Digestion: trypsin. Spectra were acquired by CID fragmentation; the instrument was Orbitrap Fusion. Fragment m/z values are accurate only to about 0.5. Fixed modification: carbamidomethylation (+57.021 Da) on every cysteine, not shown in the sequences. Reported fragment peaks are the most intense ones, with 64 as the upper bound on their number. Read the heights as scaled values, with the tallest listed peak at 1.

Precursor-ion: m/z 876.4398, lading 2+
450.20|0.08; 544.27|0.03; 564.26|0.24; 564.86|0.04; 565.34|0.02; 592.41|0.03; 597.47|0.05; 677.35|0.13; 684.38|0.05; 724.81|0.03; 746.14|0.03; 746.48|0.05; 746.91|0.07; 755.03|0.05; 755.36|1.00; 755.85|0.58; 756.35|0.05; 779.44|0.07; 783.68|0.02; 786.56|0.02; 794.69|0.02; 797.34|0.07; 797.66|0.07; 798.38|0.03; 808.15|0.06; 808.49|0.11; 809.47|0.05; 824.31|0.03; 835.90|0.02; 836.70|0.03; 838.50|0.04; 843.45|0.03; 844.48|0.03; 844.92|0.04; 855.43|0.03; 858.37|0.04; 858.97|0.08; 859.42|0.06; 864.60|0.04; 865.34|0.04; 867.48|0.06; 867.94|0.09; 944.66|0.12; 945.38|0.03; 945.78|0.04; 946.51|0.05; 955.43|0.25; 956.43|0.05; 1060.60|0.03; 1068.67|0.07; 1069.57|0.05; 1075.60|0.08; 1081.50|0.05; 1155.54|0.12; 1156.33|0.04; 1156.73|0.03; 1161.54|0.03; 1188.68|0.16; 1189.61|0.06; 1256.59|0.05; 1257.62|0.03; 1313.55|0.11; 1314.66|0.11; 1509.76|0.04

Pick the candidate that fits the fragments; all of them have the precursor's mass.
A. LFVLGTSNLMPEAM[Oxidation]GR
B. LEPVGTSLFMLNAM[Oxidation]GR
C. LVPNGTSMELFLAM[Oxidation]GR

B, peptide LEPVGTSLFMLNAM[Oxidation]GR. Matched ions (b and y): 3 for A, 17 for B and 2 for C.

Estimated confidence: very high
Matched peaks:
  450.20 y4
  564.26 y5
  597.47 b6
  677.35 y6
  684.38 b7
  755.36 y14²⁺
  779.44 b8-H2O
  797.34 b8
  808.49 y7
  809.47 y7 13C
  944.66 b9
  955.43 y8
  956.43 y8 13C
  1068.67 y9
  1069.57 y9 13C
  1075.60 b10
  1155.54 y10
  1188.68 b11
  1189.61 b11 13C
  1256.59 y11
  1257.62 y11 13C
  1313.55 y12
  1314.66 y12 13C
  1509.76 y14